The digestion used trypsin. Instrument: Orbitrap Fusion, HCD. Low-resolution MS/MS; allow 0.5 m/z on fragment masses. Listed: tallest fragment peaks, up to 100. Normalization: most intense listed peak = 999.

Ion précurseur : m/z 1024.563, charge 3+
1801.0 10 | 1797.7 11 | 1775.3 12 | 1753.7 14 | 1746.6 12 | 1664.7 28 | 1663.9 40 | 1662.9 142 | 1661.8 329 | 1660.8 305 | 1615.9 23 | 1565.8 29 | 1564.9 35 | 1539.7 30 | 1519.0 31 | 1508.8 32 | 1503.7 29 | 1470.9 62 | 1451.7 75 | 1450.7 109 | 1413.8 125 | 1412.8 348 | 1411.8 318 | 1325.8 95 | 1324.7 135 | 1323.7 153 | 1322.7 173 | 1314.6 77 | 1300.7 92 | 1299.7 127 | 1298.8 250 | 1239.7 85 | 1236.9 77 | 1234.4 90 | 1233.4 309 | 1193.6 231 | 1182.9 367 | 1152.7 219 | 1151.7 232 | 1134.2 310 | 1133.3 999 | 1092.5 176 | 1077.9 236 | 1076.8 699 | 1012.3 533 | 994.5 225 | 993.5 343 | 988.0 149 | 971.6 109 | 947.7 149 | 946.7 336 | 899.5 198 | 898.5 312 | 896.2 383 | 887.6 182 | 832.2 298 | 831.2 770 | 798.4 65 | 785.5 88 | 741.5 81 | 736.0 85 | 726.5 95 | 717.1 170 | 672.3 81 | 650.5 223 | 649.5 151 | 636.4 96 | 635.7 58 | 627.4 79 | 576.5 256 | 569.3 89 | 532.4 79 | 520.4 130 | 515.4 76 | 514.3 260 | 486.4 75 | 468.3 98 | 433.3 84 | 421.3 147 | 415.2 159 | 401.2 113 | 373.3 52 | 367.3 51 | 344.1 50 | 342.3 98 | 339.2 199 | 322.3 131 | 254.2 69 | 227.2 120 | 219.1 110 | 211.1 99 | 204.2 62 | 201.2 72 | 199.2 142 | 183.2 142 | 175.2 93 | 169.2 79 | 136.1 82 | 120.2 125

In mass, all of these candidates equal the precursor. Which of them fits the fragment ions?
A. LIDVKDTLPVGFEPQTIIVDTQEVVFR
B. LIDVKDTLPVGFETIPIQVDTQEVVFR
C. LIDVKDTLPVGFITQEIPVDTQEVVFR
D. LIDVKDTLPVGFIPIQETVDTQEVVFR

Choice D (LIDVKDTLPVGFIPIQETVDTQEVVFR). Compare the matched b and y ions: 19 for A, 18 for B, 21 for C and 25 for D.

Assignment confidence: firm, 99%
Assignments: Imm-F = 120.2; y1 = 175.2; a2 = 199.2; y3++ = 211.1; b2 = 227.2; y2 = 322.3; b3 = 342.3; y3 = 421.3; y4 = 520.4; b5 = 569.3; b11++ = 576.5; b7 = 785.5; y14++ = 831.2; y15++ = 887.6; b8 = 898.5; b8 iso1 = 899.5; y8 = 993.5; y8 iso1 = 994.5; y9 = 1092.5; b11 = 1151.7; y10 = 1193.6; b12 = 1298.8; b12 iso1 = 1299.7; y11 = 1322.7; y11 iso1 = 1323.7; b13 = 1411.8; b13 iso1 = 1412.8; y12 = 1450.7; y12 iso1 = 1451.7; y26-H2O++ = 1470.9; b14 = 1508.8; y14 = 1660.8; y14 iso1 = 1661.8